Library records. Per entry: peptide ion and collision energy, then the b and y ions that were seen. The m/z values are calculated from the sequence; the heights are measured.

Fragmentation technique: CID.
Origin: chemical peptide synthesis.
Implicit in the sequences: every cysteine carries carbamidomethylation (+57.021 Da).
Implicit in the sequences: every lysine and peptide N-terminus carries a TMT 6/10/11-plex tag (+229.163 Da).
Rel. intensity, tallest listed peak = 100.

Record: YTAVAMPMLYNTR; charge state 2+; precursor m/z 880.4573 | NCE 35
390.210  6 y3
393.234  24 b1
494.281  32 b2
553.273  6 y4
565.318  53 b3
598.302  12 y10++
633.820  3 y11++
664.387  68 b4
666.357  9 y5
684.344  6 y12++
735.424  100 b5
797.397  9 y6
894.450  82 y7
963.517  6 b7
1025.491  53 y8
1094.558  21 b8
1096.528  88 y9
1195.596  53 y10
1207.642  12 b9
1266.633  41 y11
1367.681  59 y12
1370.705  9 b10
1484.748  6 b11
1585.796  6 b12

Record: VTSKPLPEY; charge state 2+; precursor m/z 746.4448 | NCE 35
329.239  10 b1
408.177  23 y3
430.286  5 b2
437.792  29 b4++
486.318  8 b5++
517.318  4 b3
521.261  3 y4
542.860  100 b6++
591.387  4 b7++
618.313  8 y5
655.908  60 b8++
874.576  27 b4
971.629  2 b5
975.571  5 y6
1062.603  6 y7
1084.713  27 b6
1163.651  21 y8

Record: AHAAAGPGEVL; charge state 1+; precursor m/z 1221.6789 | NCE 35
438.266  22 b2
509.303  37 b3
514.287  2 y5
571.309  2 y6
580.340  55 b4
642.346  2 y7
651.378  70 b5
708.399  53 b6
713.383  2 y8
784.420  2 y9
805.452  2 b7
862.473  8 b8
921.479  24 y10
991.516  81 b9
1090.584  100 b10

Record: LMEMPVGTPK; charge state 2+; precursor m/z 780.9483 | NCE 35
343.254  19 b1
376.276  11 y1
473.328  74 y2
474.295  26 b2
574.376  8 y3
603.337  76 b3
631.398  26 y4
730.466  8 y5
734.378  100 b4
827.519  99 y6
831.431  4 b5
930.499  18 b6
958.559  35 y7
987.520  12 b7
1087.602  14 y8
1088.568  39 b8
1185.621  1 b9
1218.642  18 y9

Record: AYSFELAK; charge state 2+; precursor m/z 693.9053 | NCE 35
301.207  57 b1
376.276  59 y1
447.313  62 y2
464.271  51 b2
551.303  45 b3
560.397  79 y3
689.440  2 y4
698.371  10 b4
827.414  100 b5
836.508  52 y5
923.540  83 y6
940.498  56 b6
1011.535  43 b7
1086.603  69 y7